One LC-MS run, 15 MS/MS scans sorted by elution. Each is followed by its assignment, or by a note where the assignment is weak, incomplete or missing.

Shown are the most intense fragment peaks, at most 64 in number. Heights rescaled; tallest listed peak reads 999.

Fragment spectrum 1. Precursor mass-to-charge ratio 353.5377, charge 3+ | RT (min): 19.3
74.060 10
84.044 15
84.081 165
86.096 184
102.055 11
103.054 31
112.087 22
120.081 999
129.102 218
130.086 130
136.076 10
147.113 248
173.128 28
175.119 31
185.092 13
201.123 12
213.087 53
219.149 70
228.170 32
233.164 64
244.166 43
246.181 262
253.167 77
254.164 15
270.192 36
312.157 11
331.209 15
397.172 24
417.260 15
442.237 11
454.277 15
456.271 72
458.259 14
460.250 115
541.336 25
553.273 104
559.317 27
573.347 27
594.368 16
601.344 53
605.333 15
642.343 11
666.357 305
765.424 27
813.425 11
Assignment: FLRPSPN(+0.98)VK (prob. 0.98)
PTMs: deamidation on N7 | Elemental formula: C49H79N13O13 | Bond coverage: 5 of 8 | Residues the ladder does not order: L2-R3, P4-S5, P6-N7
Matched peaks:
- 147.113: y1 +K
- 74.060: y1 2+
- 246.181: y2 +V
- 458.259: y4 +PN(+0.98)
- 642.343: y6 +PS
- 456.271: y8 2+ +LR
- 417.260: b3 +FLR
- 601.344: b5 +PS
- 813.425: b7 +PN(+0.98)
- 129.102: y1-H2O
- 130.086: y1-NH3
- 228.170: y2-H2O
- 233.164: a2
- 573.347: a5
- 185.092: PS internal
- 213.087: PN(+0.98) internal
- 270.192: LR internal
- 312.157: PN(+0.98)V internal
- 397.172: PSPN(+0.98) internal
- 454.277: LRPS internal
- 84.081: immonium K-NH3
- 86.096: immonium L/I
- 112.087: immonium R-NH3
- 120.081: immonium F

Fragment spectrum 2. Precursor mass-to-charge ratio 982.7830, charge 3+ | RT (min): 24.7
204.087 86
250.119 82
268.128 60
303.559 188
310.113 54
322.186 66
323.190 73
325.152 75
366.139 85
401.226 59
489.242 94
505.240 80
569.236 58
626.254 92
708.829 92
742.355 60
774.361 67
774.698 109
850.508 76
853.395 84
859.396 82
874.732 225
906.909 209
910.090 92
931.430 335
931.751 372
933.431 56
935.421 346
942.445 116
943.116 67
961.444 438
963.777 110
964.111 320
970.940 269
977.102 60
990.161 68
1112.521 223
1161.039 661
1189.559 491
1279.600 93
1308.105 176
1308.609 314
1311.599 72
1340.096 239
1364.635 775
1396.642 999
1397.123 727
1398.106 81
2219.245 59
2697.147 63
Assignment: GPP(+15.99)GPM(+15.99)GPP(+15.99)GLAGPP(+15.99)GESGREGAP(+15.99)GAEGSP(+15.99)GR (prob. 0.35)
Matched peaks:
- 489.242: y5
- 859.396: y9
- 708.829: y15 2+
- 906.909: y19 2+
- 935.421: y20 2+ +G
- 970.940: y21 2+ +A
- 1112.521: y24 2+ +P(+15.99)GL
- 1161.039: y25 2+ +P
- 1189.559: y26 2+ +G
- 1311.599: y28 2+ +PM(+15.99)
- 1340.096: y29 2+ +G
- 1396.642: y30 2+ +P(+15.99)
- 931.430: y30 3+
- 963.777: y31 3+ +P
- 268.128: b3 +GPP(+15.99)
- 325.152: b4 +G
- 569.236: b6 +PM(+15.99)
- 626.254: b7 +G
- 1279.600: y28-CH4SO 2+
- 1308.105: y29-CH4SO 2+
- 1364.635: y30-CH4SO 2+
- 250.119: b3-H2O
- 505.240: b6-CH4SO
- 2697.147: b30-H2O
- 961.444: p-CH4SO 3+
- 977.102: p-NH3 3+
- 964.111: y31 3+ iso1
- 1308.609: y29-CH4SO 2+ iso1

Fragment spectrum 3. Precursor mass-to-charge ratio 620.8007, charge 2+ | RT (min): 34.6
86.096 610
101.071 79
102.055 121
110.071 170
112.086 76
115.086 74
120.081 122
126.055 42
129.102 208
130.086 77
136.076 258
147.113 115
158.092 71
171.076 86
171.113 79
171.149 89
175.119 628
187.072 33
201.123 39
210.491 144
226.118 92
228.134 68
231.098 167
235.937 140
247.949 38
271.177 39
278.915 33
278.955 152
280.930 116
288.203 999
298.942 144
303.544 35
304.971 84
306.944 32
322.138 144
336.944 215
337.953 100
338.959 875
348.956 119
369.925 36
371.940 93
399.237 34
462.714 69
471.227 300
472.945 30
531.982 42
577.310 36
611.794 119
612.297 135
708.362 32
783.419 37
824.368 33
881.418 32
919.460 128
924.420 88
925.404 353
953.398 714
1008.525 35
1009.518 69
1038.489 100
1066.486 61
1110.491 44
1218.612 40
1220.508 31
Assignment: LGEPNYGAEIR plus a sodium ion in place of a proton (+21.982 Da), site not determined (prob. 0.90)
Matched peaks:
- 175.119: y1 +R
- 288.203: y2 +I
- 708.362: y6
- 919.460: y8 +PN
- 171.113: b2 +LG
- 322.138: b3 +E(+21.98)
- 824.368: b8
- 953.398: b9 +E
- 1066.486: b10 +I
- 158.092: y1-NH3
- 271.177: y2-NH3
- 399.237: y3-H2O
- 1110.491: y10-NH3
- 925.404: a9
- 1038.489: a10
- 611.794: p-H2O 2+
- 612.297: p-NH3 2+
- 86.096: immonium L/I
- 102.055: immonium E
- 112.086: immonium R-NH3
- 136.076: immonium Y

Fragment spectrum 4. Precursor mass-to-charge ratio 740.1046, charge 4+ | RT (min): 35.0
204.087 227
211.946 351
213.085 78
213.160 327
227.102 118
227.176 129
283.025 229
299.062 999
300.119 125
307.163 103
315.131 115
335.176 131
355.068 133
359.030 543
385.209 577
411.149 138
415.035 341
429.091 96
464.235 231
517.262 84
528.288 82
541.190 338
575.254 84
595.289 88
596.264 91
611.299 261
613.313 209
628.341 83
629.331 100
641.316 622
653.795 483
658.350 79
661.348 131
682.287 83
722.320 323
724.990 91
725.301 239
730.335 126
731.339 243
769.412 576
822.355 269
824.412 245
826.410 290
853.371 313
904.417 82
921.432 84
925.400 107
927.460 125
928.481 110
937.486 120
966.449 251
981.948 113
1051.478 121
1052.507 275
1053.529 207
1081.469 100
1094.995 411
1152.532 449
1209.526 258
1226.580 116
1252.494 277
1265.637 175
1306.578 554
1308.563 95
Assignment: SRYPHKPEINSTTHPGADLQENFC(+57.02)R with an M+3 precursor (prob. 0.55); or SRYPHKPEIN(+0.98)STTHPGADLQENFC(+57.02)R with an M+2 precursor (prob. 0.40)
Either deamidation, or the instrument picked a heavier isotope.
Matched peaks, assuming the first:
- 596.264: y4
- 725.301: y5 +E
- 853.371: y6 +Q
- 966.449: y7 +L
- 1081.469: y8 +D
- 1152.532: y9 +A
- 1209.526: y10 +G
- 1306.578: y11 +P
- 653.795: y11 2+
- 722.320: y12 2+ +H
- 904.417: y23 3+
- 641.316: b5
- 769.412: b6 +K
- 385.209: b6 2+
- 937.486: b17 2+
- 928.481: b17-H2O 2+

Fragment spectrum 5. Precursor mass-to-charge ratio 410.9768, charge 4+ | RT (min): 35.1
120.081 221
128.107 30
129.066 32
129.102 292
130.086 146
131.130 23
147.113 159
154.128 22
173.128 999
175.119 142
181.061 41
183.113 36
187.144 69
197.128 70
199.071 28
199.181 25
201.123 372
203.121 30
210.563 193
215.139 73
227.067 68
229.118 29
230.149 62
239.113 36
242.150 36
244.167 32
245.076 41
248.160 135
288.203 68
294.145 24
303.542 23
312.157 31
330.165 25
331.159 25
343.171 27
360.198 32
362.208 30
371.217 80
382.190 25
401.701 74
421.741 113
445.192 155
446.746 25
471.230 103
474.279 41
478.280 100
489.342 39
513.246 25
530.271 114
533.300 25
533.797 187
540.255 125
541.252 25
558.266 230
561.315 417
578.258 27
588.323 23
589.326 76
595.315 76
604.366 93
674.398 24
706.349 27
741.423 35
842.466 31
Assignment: SLEDLQLTHN(+0.98)KITK (prob. 0.98)
PTMs: deamidation on N10 | Elemental formula: C71H121N19O25 | Bond coverage: 10 of 13 | Residues the ladder does not order: S1-L2, L5-Q6, K11-I12
Matched peaks:
- 147.113: y1 +K
- 248.160: y2 +T
- 489.342: y4 +KI
- 604.366: y5 +N(+0.98)
- 741.423: y6 +H
- 371.217: y6 2+
- 842.466: y7 +T
- 421.741: y7 2+
- 478.280: y8 2+ +L
- 201.123: b2 +SL
- 330.165: b3 +E
- 445.192: b4 +D
- 129.102: y1-H2O
- 130.086: y1-NH3
- 230.149: y2-H2O
- 362.208: y6-H2O 2+
- 533.300: y9-H2O 2+
- 533.797: y9-NH3 2+
- 183.113: b2-H2O
- 312.157: b3-H2O
- 173.128: a2
- 187.144: LT-CO internal
- 197.128: LT-H2O internal
- 215.139: LT internal
- 227.067: ED-H2O internal
- 229.118: DL internal
- 239.113: TH internal
- 242.150: LQ internal
- 245.076: ED internal

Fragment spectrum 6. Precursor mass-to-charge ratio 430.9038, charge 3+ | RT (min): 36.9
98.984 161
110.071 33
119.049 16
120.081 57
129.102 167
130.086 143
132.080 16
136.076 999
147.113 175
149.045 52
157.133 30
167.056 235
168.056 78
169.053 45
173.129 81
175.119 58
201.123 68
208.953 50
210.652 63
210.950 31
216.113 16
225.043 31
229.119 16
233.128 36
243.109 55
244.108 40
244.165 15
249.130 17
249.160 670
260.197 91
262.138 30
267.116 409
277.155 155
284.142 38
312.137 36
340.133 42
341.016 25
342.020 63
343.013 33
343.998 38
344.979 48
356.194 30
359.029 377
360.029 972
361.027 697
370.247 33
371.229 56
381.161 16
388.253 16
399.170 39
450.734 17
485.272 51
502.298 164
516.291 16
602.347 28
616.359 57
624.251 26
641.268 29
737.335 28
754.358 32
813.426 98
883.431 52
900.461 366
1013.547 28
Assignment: no reliable match

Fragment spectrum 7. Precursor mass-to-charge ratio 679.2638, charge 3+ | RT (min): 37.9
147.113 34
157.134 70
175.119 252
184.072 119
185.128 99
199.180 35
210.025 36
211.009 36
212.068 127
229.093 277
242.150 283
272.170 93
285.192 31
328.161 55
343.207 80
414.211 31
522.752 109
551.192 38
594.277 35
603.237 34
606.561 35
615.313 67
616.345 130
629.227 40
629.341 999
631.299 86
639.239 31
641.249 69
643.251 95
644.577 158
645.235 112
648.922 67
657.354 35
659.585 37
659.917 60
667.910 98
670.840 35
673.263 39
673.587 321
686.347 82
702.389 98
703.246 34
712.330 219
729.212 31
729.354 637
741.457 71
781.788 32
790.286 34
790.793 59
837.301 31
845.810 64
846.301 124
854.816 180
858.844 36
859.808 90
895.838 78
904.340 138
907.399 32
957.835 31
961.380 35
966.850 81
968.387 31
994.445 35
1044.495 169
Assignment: NNVEQVC(+57.02)C(+57.02)SFEC(+57.02)QPAR + a calcium ion in place of two protons (+37.947 Da) (site open) (prob. 0.90)
Matched peaks:
- 175.119: y1 +R
- 343.207: y3 +PA
- 631.299: y5 +C(+57.02)Q
- 907.399: y7 +FE
- 994.445: y8 +S
- 854.816: y13 2+
- 904.340: y14 2+ +V
- 603.237: y14 3+
- 961.380: y15 2+ +N
- 641.249: y15 3+
- 229.093: b2 +NN
- 328.161: b3 +V
- 845.810: y13-H2O 2+
- 846.301: y13-NH3 2+
- 895.838: y14-NH3 2+
- 212.068: b2-NH3
- 673.263: p-H2O 3+
- 673.587: p-NH3 3+

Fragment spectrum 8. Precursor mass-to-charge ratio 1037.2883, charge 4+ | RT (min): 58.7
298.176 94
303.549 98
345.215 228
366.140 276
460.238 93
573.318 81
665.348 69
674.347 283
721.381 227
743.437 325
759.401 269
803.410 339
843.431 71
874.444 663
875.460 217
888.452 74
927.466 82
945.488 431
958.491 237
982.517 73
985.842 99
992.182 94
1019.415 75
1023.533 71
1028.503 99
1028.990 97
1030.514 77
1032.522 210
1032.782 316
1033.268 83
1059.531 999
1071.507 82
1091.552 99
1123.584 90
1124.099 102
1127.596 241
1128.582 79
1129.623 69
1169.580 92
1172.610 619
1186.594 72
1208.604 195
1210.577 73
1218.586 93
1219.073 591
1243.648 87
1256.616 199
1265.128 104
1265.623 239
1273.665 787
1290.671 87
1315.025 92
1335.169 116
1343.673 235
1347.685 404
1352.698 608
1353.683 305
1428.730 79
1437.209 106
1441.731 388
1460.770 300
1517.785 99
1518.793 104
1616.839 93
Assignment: TTLTGLRPGTEYGIGVSAVKEDKESNPATINAATELDTPK with an M+1 precursor (prob. 0.60); or TTLTGLRPGTEYGIGVSAVKEDKESN(+0.98)PATINAATELDTPK (prob. 0.25)
Either deamidation, or the instrument picked a heavier isotope.
Matched peaks, assuming the first:
- 345.215: y3 +TPK
- 460.238: y4 +D
- 573.318: y5 +L
- 803.410: y7 +TE
- 874.444: y8 +A
- 945.488: y9 +A
- 1059.531: y10 +N
- 1172.610: y11 +I
- 1273.665: y12 +T
- 1441.731: y14 +PA
- 721.381: y14 2+
- 1265.128: y24 2+
- 1243.648: y36 3+
- 1315.025: y38 3+ +LT
- 743.437: b7
- 1127.596: b11
- 1290.671: b12 +Y
- 1347.685: b13 +G
- 674.347: b13 2+
- 1460.770: b14 +I
- 1517.785: b15 +G
- 759.401: b15 2+
- 1616.839: b16 +V
- 1123.584: b22 2+
- 1352.698: b26 2+
- 927.466: y9-H2O
- 1256.616: y12-NH3
- 298.176: b3-H2O
- 665.348: b13-H2O 2+
- 843.431: b17-H2O 2+
- 1343.673: b26-H2O 2+
- 1032.522: p-H2O 4+
- 1032.782: p-NH3 4+
- 1265.623: y24 2+ iso1
- 1518.793: b15 iso1

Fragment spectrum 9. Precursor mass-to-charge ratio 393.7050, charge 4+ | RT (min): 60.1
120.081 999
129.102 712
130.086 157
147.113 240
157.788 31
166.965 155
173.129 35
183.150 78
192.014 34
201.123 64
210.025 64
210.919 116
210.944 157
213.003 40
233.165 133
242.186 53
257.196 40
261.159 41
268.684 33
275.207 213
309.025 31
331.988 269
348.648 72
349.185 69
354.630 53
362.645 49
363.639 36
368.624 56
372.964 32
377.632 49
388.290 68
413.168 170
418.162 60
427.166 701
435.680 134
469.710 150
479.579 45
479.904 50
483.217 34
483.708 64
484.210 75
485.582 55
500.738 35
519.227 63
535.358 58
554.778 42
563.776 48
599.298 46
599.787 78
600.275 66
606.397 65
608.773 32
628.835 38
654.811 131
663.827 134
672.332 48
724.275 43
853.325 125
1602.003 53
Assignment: VESLQEEIAFLKK plus a calcium ion in place of two protons (+37.947 Da), site not determined (prob. 0.90)
Matched peaks:
- 147.113: y1 +K
- 275.207: y2 +K
- 388.290: y3 +L
- 535.358: y4 +F
- 606.397: y5 +A
- 628.835: y10 2+
- 724.275: b6
- 853.325: b7 +E
- 129.102: y1-H2O
- 130.086: y1-NH3
- 257.196: y2-H2O
- 563.776: y9-NH3 2+
- 663.827: y11-NH3 2+
- 201.123: a2
- 120.081: immonium F

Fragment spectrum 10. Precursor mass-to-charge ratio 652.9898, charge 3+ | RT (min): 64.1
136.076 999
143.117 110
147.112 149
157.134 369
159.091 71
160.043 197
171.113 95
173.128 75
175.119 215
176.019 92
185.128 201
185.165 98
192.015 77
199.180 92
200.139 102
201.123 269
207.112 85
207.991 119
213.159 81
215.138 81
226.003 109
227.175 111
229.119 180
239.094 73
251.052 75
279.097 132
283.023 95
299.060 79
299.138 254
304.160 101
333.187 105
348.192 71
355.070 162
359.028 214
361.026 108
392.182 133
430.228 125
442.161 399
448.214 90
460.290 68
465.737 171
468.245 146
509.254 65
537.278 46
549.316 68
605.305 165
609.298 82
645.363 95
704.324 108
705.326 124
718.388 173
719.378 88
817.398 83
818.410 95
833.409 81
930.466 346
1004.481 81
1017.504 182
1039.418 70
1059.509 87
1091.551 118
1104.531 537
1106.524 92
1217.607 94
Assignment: RNGITKMEESAEYEAAR with an M+2 precursor (prob. 0.15); or HHRHPRGGSC(+57.02)LAAAHHR (prob. 0.10)
More than one peptide fits the precursor and some of the fragments.
Matched peaks, assuming the first:
- 175.119: y1 +R
- 609.298: y5
- 930.466: b8
- 465.737: b8 2+
- 1059.509: b9 +E
- 1217.607: b11 +SA
- 136.076: immonium Y

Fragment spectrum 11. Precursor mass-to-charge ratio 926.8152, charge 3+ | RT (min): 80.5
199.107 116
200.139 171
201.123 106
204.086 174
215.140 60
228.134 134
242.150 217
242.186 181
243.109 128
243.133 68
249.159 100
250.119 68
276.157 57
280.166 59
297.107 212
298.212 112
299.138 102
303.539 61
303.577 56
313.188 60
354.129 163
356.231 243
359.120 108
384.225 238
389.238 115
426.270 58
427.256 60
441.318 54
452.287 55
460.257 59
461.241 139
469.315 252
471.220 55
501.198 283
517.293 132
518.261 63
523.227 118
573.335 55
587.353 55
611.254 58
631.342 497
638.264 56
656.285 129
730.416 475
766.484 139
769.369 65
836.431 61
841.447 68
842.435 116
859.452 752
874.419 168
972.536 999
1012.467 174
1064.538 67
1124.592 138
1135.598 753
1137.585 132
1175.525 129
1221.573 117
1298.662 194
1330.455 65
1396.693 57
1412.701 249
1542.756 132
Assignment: LKNIPTVNEN(+0.98)LENYYLEVNQLEK (prob. 0.65); or LKNIPTVN(+0.98)ENLENYYLEVNQLEK (prob. 0.30)
The doubt is over which residue is modified.
Matched peaks, assuming the first:
- 276.157: y2 +EK
- 389.238: y3 +L
- 517.293: y4 +Q
- 631.342: y5 +N
- 730.416: y6 +V
- 859.452: y7 +E
- 972.536: y8 +L
- 1135.598: y9 +Y
- 1298.662: y10 +Y
- 1412.701: y11 +N
- 242.186: b2 +LK
- 356.231: b3 +N
- 469.315: b4 +I
- 766.484: b7 +PTV
- 1124.592: b10 +NEN(+0.98)
- 841.447: y7-H2O
- 842.435: y7-NH3
- 452.287: b4-NH3
- 441.318: a4
- 199.107: PT internal
- 200.139: NI-CO internal
- 201.123: TV internal
- 215.140: LE-CO internal
- 228.134: NI internal
- 242.150: QL internal
- 243.109: NQ internal
- 243.133: LE internal
- 359.120: NEN(+0.98) internal
- 471.220: EVNQ internal
- 656.285: PTVNEN(+0.98) internal

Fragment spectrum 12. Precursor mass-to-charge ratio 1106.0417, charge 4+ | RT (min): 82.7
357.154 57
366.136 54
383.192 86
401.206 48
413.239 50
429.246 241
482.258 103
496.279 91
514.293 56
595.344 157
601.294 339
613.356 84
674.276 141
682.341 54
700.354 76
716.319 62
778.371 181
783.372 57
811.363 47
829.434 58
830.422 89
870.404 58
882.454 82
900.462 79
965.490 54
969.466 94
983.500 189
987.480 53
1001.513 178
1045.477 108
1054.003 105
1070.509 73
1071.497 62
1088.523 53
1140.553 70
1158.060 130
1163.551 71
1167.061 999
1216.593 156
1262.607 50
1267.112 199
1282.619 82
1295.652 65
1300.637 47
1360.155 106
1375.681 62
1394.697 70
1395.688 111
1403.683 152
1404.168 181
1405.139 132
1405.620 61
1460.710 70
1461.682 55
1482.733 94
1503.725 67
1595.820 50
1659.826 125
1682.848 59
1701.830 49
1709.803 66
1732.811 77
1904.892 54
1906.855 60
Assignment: LGELTVTDATPDSLSLSWTVPEGQFDHFLVQYRN(+0.98)GDGQPK with an M+2 precursor (prob. 0.90)
PTMs: deamidation on N34 | Elemental formula: C197H296N50O66 | Bond coverage: 21 of 39 | Residues the ladder does not order: L1-L4, T7-D8, P11-S13, S15-L16, P21-E22, G23-D26, H27-F28, Q31-R33, G35-D36, G37-K40
Matched peaks:
- 429.246: y4
- 601.294: y6 +GD
- 716.319: y7 +N(+0.98)
- 1163.551: y10 +QYR
- 1262.607: y11 +V
- 1375.681: y12 +L
- 1659.826: y14 +HF
- 830.422: y14 2+
- 1054.003: y18 2+
- 1167.061: y20 2+ +PE
- 778.371: y20 3+
- 1216.593: y21 2+ +V
- 1267.112: y22 2+ +T
- 1360.155: y23 2+ +W
- 1403.683: y24 2+ +S
- 1503.725: y26 2+ +SL
- 1709.803: y30 2+
- 413.239: b4
- 514.293: b5 +T
- 613.356: b6 +V
- 829.434: b8 +TD
- 900.462: b9 +A
- 1001.513: b10 +T
- 1300.637: b13 +PDS
- 1904.892: y16-NH3
- 1045.477: y18-NH3 2+
- 1158.060: y20-H2O 2+
- 496.279: b5-H2O
- 595.344: b6-H2O
- 882.454: b9-H2O
- 983.500: b10-H2O
- 1282.619: b13-H2O
- 1395.688: b14-H2O
- 1482.733: b15-H2O
- 1595.820: b16-H2O
- 1682.848: b17-H2O
- 383.192: VPEG internal
- 401.206: GELT internal
- 674.276: PEGQFD internal

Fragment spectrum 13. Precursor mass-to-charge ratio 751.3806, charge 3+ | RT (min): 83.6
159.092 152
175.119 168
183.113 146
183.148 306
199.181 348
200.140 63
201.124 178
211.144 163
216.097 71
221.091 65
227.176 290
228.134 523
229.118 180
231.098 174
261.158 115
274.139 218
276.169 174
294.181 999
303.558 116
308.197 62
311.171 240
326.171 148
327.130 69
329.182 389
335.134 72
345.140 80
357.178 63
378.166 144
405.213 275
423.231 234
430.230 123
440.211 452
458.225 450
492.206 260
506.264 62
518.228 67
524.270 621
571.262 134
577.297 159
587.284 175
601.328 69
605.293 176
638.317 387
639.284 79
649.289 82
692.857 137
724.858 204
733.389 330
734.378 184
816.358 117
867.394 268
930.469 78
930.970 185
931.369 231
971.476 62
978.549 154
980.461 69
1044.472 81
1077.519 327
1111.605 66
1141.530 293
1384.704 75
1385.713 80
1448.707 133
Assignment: LDGNYLKPPIPLDLM(+15.99)MCFR (prob. 0.50); or LDGNYLKPPIPLDLMM(+15.99)CFR (prob. 0.40)
The doubt is over which residue is modified.
Matched peaks, assuming the first:
- 175.119: y1 +R
- 816.358: y6
- 931.369: y7 +D
- 1044.472: y8 +L
- 1141.530: y9 +P
- 571.262: y9 2+
- 1448.707: y12 +PPI
- 724.858: y12 2+
- 229.118: b2 +LD
- 1111.605: b10
- 980.461: y8-CH4SO
- 1077.519: y9-CH4SO
- 1384.704: y12-CH4SO
- 692.857: y12-CH4SO 2+
- 201.124: a2
- 1385.713: y12-CH4SO iso1

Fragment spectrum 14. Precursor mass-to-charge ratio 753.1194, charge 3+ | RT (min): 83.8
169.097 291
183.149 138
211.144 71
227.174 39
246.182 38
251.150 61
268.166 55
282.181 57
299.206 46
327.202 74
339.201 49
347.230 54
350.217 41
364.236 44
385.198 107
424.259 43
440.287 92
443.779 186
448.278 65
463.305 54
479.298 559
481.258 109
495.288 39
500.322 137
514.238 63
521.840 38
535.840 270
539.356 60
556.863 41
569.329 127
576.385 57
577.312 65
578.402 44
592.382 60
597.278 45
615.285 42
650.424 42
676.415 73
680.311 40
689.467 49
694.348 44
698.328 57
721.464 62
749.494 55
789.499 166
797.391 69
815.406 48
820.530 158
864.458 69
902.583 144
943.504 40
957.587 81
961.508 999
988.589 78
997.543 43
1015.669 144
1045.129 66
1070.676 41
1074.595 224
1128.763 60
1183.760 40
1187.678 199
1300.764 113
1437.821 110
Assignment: APLGGVILVHLIIPGLN(+0.98)ETTVK with an M+2 precursor (prob. 0.90)
PTMs: deamidation on N17 | Elemental formula: C105H179N25O29 | Bond coverage: 13 of 21 | Residues the ladder does not order: A1-P2, G5-V6, I13-N17, V21-K22
Matched peaks:
- 246.182: y2 +VK
- 347.230: y3 +T
- 448.278: y4 +T
- 577.312: y5 +E
- 169.097: b2 +AP
- 282.181: b3 +L
- 339.201: b4 +G
- 495.288: b6 +GV
- 721.464: b8 +IL
- 820.530: b9 +V
- 957.587: b10 +H
- 479.298: b10 2+
- 1070.676: b11 +L
- 535.840: b11 2+
- 1183.760: b12 +I
- 592.382: b12 2+
- 268.166: PLG internal
- 327.202: LGGV internal
- 350.217: LVH internal
- 364.236: HLI internal
- 463.305: ILVH internal

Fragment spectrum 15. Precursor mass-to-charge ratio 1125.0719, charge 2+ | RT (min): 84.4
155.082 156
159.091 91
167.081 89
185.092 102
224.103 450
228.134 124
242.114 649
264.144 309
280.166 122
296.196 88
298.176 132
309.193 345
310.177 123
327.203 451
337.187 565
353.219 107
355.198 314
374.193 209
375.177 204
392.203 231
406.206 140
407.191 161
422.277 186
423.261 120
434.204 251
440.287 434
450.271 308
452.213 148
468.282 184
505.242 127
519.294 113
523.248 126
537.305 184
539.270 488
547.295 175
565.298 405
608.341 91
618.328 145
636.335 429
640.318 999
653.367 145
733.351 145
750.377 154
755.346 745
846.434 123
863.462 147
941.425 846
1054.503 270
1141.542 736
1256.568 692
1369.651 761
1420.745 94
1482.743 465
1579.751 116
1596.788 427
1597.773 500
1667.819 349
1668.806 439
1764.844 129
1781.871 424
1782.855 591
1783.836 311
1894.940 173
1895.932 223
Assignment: GPSLLNANLLDSLWDTFQN(+0.98)K with an M+2 precursor (prob. 0.45); or GPSLLNAN(+0.98)LLDSLWDTFQNK with an M+2 precursor (prob. 0.15); or GPSLLNANLLDSLWDTFQ(+0.98)NK with an M+2 precursor (prob. 0.05)
Matched peaks, assuming the first:
- 155.082: b2 +GP
- 242.114: b3 +S
- 355.198: b4 +L
- 468.282: b5 +L
- 653.367: b7 +NA
- 224.103: b3-H2O
- 337.187: b4-H2O
- 450.271: b5-H2O
- 565.298: b6-NH3
- 636.335: b7-NH3
- 750.377: b8-NH3
- 863.462: b9-NH3
- 327.203: a4
- 440.287: a5
- 280.166: PSL-H2O internal
- 298.176: PSL internal
- 159.091: immonium W

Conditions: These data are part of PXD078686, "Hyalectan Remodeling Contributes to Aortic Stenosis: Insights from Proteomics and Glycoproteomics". Taxon: Homo sapiens. Sample conditions: material: aortic valve leaflet; extract: 4 M guanidine hydrochloride extract (core matrisome), deglycosylated. The protein sample was treated with trypsin for digestion. The mass spectrometer used was Q Exactive HF, with HCD as the fragmentation method.